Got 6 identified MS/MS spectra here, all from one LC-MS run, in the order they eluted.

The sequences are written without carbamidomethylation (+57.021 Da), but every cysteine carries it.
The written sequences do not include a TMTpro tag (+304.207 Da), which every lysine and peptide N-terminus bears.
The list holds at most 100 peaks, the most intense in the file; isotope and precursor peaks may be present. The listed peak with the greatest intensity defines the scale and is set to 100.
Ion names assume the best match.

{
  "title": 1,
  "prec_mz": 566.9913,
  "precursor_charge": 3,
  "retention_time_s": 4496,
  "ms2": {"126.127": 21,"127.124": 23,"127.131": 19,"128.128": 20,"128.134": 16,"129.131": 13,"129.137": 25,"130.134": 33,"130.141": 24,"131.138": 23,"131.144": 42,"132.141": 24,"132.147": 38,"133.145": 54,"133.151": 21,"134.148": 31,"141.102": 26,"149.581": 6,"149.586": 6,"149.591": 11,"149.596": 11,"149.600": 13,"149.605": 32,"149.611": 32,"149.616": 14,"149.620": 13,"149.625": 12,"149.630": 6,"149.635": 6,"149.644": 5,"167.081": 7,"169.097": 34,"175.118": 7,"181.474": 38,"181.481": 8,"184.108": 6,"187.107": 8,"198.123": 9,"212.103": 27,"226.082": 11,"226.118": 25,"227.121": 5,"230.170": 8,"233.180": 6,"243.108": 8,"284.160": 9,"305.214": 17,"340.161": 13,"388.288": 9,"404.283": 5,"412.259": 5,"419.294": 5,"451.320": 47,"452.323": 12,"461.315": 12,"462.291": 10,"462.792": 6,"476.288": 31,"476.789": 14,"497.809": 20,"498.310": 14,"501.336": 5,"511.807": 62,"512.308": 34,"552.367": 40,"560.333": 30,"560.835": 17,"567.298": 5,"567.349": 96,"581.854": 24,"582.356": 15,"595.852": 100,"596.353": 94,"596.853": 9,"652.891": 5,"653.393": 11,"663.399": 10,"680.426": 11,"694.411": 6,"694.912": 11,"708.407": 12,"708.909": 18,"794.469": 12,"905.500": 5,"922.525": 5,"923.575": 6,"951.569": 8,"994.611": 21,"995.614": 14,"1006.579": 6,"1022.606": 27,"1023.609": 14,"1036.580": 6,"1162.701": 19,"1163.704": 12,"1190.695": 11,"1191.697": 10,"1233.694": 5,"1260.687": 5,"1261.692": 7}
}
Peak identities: reporter (126.127) | reporter (127.124) | reporter (127.131) | reporter (128.128) | reporter (128.134) | reporter (129.131) | reporter (129.137) | reporter (130.134) | reporter (130.141) | reporter (131.138) | reporter (131.144) | reporter (132.141) | reporter (132.147) | reporter (133.145) | reporter (133.151) | reporter (134.148) | y(2)-H2O (169.097) | y(2) (187.107) | y(3) (284.160) | cleaved tag (305.214) | b(5)^2+ (412.259) | b(1) (461.315) | b(6)^2+ (476.288) | b(6)^2+ 13C (476.789) | b(7)^2+ (511.807) | b(7)^2+ 13C (512.308) | b(8)^2+ (560.333) | b(8)^2+ 13C (560.835) | b(9)^2+ (595.852) | b(9)^2+ 13C (596.353) | b(9)^2+ 13C2 (596.853) | b(11)^2+ (708.407) | b(11)^2+ 13C (708.909) | a(6) (923.575) | b(6) (951.569) | a(7) (994.611) | a(7) 13C (995.614) | b(7) (1022.606) | b(7) 13C (1023.609) | a(9) (1162.701) | a(9) 13C (1163.704) | b(9) (1190.695) | b(9) 13C (1191.697)
Peptide call: RPPPAQAPAPQPAP
Probability correct: 99%
Alternatives: none found
Elemental formula: C71[13C]7H124N20[15N]2O20 | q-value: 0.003

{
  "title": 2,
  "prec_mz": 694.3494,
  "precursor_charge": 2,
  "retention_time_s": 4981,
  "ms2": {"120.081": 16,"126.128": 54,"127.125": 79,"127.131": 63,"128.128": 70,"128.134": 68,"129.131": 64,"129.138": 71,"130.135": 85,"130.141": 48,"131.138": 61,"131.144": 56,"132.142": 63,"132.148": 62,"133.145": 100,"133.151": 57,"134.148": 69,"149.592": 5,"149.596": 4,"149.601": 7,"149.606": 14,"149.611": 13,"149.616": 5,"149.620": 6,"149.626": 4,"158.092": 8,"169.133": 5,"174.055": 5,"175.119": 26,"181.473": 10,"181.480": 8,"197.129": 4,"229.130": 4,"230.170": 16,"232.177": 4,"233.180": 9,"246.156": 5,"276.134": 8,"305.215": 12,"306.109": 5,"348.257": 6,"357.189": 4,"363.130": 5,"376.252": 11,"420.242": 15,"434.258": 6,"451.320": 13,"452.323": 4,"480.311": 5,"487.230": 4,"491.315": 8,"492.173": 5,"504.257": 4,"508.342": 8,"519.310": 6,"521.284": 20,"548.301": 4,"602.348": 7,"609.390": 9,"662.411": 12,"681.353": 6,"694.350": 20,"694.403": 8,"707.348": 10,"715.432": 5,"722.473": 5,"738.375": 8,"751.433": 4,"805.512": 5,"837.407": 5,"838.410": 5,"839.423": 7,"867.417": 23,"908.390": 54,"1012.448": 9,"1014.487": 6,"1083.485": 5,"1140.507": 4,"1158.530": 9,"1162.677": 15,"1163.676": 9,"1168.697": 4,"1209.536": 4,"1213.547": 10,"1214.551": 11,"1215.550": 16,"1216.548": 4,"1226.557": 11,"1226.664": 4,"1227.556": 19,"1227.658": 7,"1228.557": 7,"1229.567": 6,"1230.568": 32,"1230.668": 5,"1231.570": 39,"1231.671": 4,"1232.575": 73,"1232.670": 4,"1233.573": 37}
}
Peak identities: imm. F (120.081) | reporter (126.128) | reporter (127.125) | reporter (127.131) | reporter (128.128) | reporter (128.134) | reporter (129.131) | reporter (129.138) | reporter (130.135) | reporter (130.141) | reporter (131.138) | reporter (131.144) | reporter (132.142) | reporter (132.148) | reporter (133.145) | reporter (133.151) | reporter (134.148) | y(1)-NH3 (158.092) | y(1) (175.119) | y(2)-NH3 (229.130) | y(2) (246.156) | cleaved tag (305.215) | a(1) (348.257) | y(3)-NH3 (357.189) | int(SW(diox)G) (363.130) | b(1) (376.252) | int(SW(diox)GE) (492.173) | y(4)-NH3 (504.257) | y(4) (521.284) | b(3) (681.353) | precursor^2+ (694.350) | y(6) (707.348) | b(4) (738.375) | a(5) (839.423) | b(5) (867.417) | y(7)-NH3 (908.390) | y(8) (1012.448) | b(6) (1014.487)
Peptide call: ASW(diox)GEFQAR
Probability correct: 90%
Alternatives: none found
Elemental formula: C55[13C]7H91N15[15N]2O19 | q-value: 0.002

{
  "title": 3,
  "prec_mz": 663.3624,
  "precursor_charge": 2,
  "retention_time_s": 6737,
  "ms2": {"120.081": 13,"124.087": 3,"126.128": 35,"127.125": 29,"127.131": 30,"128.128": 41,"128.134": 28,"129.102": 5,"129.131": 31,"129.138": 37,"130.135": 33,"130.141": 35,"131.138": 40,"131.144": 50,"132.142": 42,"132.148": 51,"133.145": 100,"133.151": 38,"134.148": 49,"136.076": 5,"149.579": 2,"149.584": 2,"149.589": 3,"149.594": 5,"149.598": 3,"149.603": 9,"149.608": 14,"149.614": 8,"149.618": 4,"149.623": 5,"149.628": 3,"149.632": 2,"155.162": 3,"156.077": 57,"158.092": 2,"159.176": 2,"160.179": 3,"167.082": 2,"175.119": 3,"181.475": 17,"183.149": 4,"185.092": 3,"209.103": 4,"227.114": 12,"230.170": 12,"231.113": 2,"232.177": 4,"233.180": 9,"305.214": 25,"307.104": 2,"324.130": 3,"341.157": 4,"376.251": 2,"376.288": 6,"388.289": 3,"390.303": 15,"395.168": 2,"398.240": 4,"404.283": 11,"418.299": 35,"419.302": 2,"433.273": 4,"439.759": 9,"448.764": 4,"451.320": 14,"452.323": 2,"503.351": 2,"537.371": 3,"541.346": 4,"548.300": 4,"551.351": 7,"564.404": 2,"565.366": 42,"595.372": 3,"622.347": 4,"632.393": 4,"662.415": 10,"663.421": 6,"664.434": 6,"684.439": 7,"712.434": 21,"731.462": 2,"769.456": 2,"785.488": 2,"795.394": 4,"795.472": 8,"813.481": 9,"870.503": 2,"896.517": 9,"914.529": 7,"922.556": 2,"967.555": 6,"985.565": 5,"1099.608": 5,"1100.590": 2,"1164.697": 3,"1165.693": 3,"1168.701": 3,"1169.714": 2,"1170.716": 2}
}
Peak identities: imm. F (120.081) | reporter (126.128) | reporter (127.125) | reporter (127.131) | reporter (128.128) | reporter (128.134) | reporter (129.131) | reporter (129.138) | reporter (130.135) | reporter (130.141) | reporter (131.138) | reporter (131.144) | reporter (132.142) | reporter (132.148) | reporter (133.145) | reporter (133.151) | reporter (134.148) | y(1) (156.077) | y(2)-H2O (209.103) | y(2) (227.114) | cleaved tag (305.214) | y(3)-NH3 (324.130) | y(3) (341.157) | a(1) (390.303) | y(4)-NH3 (395.168) | b(1) (418.299) | b(1) 13C (419.302) | a(2) (537.371) | b(2) (565.366) | a(3) (684.439) | b(3) (712.434) | a(4) (785.488) | b(4)-H2O (795.472) | b(4) (813.481) | b(5)-H2O (896.517) | b(5) (914.529) | b(6)-H2O (967.555) | b(6) (985.565) | b(7) (1099.608)
Peptide call: LFFTTANAH
Probability correct: 99%
Alternatives: none found
Elemental formula: C56[13C]7H93N13[15N]2O16 | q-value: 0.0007

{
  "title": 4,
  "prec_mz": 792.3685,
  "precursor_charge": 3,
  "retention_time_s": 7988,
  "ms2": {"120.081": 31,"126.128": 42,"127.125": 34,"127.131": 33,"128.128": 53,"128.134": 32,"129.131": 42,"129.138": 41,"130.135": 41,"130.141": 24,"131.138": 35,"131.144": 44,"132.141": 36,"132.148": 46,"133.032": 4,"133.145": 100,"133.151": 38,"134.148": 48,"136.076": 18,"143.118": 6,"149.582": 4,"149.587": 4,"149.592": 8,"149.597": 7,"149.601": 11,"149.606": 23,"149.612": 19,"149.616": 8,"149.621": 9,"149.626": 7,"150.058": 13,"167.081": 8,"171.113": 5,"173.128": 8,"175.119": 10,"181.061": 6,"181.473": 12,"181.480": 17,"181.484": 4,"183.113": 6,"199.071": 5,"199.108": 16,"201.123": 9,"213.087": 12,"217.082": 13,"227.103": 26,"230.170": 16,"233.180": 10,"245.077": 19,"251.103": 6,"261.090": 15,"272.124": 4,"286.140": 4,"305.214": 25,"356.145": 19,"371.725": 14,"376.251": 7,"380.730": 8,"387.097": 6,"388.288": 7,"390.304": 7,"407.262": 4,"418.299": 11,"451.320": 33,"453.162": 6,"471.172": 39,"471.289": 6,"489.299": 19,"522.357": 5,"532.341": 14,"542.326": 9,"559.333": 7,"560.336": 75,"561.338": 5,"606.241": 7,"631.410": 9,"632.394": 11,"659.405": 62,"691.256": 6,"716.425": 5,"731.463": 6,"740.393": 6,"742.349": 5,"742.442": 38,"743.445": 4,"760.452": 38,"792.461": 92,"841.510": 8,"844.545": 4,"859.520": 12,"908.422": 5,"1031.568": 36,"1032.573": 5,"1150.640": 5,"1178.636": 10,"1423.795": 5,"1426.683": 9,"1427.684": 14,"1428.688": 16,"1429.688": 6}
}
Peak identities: imm. F (120.081) | reporter (126.128) | reporter (127.125) | reporter (127.131) | reporter (128.128) | reporter (128.134) | reporter (129.131) | reporter (129.138) | reporter (130.135) | reporter (130.141) | reporter (131.138) | reporter (131.144) | reporter (132.141) | reporter (132.148) | reporter (133.145) | reporter (133.151) | reporter (134.148) | imm. Y (136.076) | y(1) (150.058) | y(2)-H2O (261.090) | int(VGD) (272.124) | int(GLD) (286.140) | cleaved tag (305.214) | int(PEE) (356.145) | int(PEED) (471.172) | b(2)-H2O (471.289) | b(2) (489.299) | a(3) (532.341) | b(3)-H2O (542.326) | b(3) (560.336) | b(3) 13C (561.338) | a(4) (631.410) | b(4) (659.405) | int(PEEDYG) (691.256) | b(5)-H2O (742.442) | b(5)-H2O 13C (743.445) | b(5) (760.452) | b(6)-H2O (841.510) | b(6) (859.520) | b(8) (1031.568) | b(8) 13C (1032.573) | a(9) (1150.640) | b(9) (1178.636)
Peptide call: PSAVTVGDFPEEDYGLDEM
Probability correct: 99%
Alternatives: none found
Elemental formula: C98[13C]7H156N20[15N]2O38S | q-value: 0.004

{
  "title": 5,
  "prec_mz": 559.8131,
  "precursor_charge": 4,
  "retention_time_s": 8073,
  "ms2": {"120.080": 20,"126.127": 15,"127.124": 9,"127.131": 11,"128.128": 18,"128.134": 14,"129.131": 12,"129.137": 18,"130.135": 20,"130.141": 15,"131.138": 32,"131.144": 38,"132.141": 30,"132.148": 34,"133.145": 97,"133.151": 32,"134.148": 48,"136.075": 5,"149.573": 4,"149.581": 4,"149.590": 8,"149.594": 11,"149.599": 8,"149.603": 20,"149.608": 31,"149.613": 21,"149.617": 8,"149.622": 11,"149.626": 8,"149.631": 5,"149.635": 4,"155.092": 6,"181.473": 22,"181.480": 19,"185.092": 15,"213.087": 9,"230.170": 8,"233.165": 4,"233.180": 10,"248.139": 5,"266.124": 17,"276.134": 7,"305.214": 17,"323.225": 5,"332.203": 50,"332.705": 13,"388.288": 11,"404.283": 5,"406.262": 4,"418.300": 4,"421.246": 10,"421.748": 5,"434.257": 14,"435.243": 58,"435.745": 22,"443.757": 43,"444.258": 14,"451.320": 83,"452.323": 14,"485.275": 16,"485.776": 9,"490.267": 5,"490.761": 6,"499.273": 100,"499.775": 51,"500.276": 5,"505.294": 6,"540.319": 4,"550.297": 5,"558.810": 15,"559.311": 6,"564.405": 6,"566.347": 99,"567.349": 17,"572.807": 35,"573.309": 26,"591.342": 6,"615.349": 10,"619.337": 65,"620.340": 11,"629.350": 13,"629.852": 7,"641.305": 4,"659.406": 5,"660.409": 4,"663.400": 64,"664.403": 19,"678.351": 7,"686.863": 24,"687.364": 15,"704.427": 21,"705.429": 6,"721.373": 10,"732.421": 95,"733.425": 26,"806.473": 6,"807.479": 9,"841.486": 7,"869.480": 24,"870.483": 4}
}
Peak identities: imm. F (120.080) | reporter (126.127) | reporter (127.124) | reporter (127.131) | reporter (128.128) | reporter (128.134) | reporter (129.131) | reporter (129.137) | reporter (130.135) | reporter (130.141) | reporter (131.138) | reporter (131.144) | reporter (132.141) | reporter (132.148) | reporter (133.145) | reporter (133.151) | reporter (134.148) | int(PD-CO) (185.092) | int(PD) (213.087) | int(QF-CO) (248.139) | int(HQ) (266.124) | int(QF) (276.134) | cleaved tag (305.214) | y(3)^2+ (332.203) | y(3)^2+ 13C (332.705) | a(1) (406.262) | b(1) (434.257) | b(5)^2+ (435.243) | b(5)^2+ 13C (435.745) | y(1) (451.320) | y(1) 13C (452.323) | b(6)-H2O^2+ (490.267) | b(6)-NH3^2+ (490.761) | b(6)^2+ (499.273) | b(6)^2+ 13C (499.775) | b(6)^2+ 13C2 (500.276) | b(2) (505.294) | y(2) (566.347) | y(2) 13C (567.349) | b(7)^2+ (572.807) | b(7)^2+ 13C (573.309) | a(3) (591.342) | b(3) (619.337) | b(3) 13C (620.340) | b(8)^2+ (629.350) | b(8)^2+ 13C (629.852) | y(3) (663.400) | y(3) 13C (664.403) | b(9)-NH3^2+ (678.351) | b(9)^2+ (686.863) | b(9)^2+ 13C (687.364) | a(4) (704.427) | a(4) 13C (705.429) | b(10)-H2O^2+ (721.373) | b(4) (732.421) | b(4) 13C (733.425) | a(5) (841.486) | b(5) (869.480) | b(5) 13C (870.483)
Peptide call: EANIHQFIDSLPDK picked at isotope +1
Probability correct: 99%
Alternatives: none found
Elemental formula: C88[13C]14H161N21[15N]4O30 | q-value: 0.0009

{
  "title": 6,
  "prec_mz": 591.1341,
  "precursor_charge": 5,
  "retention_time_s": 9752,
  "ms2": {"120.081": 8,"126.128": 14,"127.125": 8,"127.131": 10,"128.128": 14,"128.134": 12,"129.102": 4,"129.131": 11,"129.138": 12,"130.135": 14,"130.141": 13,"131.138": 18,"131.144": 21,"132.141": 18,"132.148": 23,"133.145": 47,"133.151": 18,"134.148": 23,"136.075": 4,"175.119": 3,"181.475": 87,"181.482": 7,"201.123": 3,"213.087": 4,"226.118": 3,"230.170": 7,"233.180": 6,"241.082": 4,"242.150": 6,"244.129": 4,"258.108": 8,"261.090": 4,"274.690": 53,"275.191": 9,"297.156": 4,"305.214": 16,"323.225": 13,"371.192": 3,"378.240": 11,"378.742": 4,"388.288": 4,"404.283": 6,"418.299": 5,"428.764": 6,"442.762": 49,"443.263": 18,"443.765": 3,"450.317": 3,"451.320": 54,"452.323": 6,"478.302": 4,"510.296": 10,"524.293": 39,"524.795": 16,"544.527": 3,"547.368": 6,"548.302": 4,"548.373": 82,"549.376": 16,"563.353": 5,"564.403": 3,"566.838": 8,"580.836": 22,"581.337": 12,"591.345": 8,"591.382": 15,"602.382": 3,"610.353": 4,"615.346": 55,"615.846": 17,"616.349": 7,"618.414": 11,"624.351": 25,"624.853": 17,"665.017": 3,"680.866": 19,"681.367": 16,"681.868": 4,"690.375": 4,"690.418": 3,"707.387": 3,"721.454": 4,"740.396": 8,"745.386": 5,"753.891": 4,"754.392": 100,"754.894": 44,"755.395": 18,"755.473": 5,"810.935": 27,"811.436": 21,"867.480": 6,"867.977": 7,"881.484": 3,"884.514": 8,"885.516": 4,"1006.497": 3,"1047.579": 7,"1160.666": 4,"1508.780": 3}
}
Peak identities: reporter (126.128) | reporter (127.125) | reporter (127.131) | reporter (128.128) | reporter (128.134) | reporter (129.131) | reporter (129.138) | reporter (130.135) | reporter (130.141) | reporter (131.138) | reporter (131.144) | reporter (132.141) | reporter (132.148) | reporter (133.145) | reporter (133.151) | reporter (134.148) | imm. Y (136.075) | int(SL) (201.123) | int(GVS-H2O) (226.118) | int(LQ) (242.150) | int(GVS) (244.129) | int(QE) (258.108) | int(ME) (261.090) | y(2)^2+ (274.690) | y(2)^2+ 13C (275.191) | cleaved tag (305.214) | int(LQE) (371.192) | b(4)^2+ (378.240) | b(4)^2+ 13C (378.742) | b(1) (418.299) | b(5)^2+ (442.762) | b(5)^2+ 13C (443.263) | b(5)^2+ 13C2 (443.765) | y(1) (451.320) | y(1) 13C (452.323) | b(6)^2+ (524.293) | b(6)^2+ 13C (524.795) | y(2) (548.373) | y(2) 13C (549.376) | b(7)^2+ (580.836) | b(7)^2+ 13C (581.337) | b(8)-H2O^2+ (615.346) | b(8)-H2O^2+ 13C (615.846) | b(8)-H2O^2+ 13C2 (616.349) | b(3) (618.414) | b(8)^2+ (624.351) | b(8)^2+ 13C (624.853) | b(9)-H2O^2+ (680.866) | b(9)-H2O^2+ 13C (681.367) | b(9)-H2O^2+ 13C2 (681.868) | b(10)-H2O^2+ (745.386) | b(10)^2+ (754.392) | b(10)^2+ 13C (754.894) | b(10)^2+ 13C2 (755.395) | b(4) (755.473) | b(11)^2+ (810.935) | b(11)^2+ 13C (811.436) | b(12)^2+ (867.480) | b(12)^2+ 13C (867.977) | b(5) (884.514) | b(5) 13C (885.516) | b(6) (1047.579) | b(7) (1160.666)
Peptide call: LSLHEYLSMELLQEAGVSVPK
Probability correct: 99%
Alternatives: none found
Elemental formula: C121[13C]14H221N27[15N]4O39S | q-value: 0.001

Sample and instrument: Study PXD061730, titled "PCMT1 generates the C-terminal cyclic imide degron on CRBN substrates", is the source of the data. Species listed for the study: Homo sapiens and Mus musculus. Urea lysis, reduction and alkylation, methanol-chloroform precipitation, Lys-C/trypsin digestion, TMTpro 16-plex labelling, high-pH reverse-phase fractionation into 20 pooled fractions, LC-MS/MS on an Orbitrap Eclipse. Sample conditions: run type: fraction series; material: hippocampus; tmt channels: wild type and Crbn knockout mice (4 each); fraction: 10. enzyme=trypsin. The fragmentation method was HCD, and the measurements were made on Orbitrap Eclipse.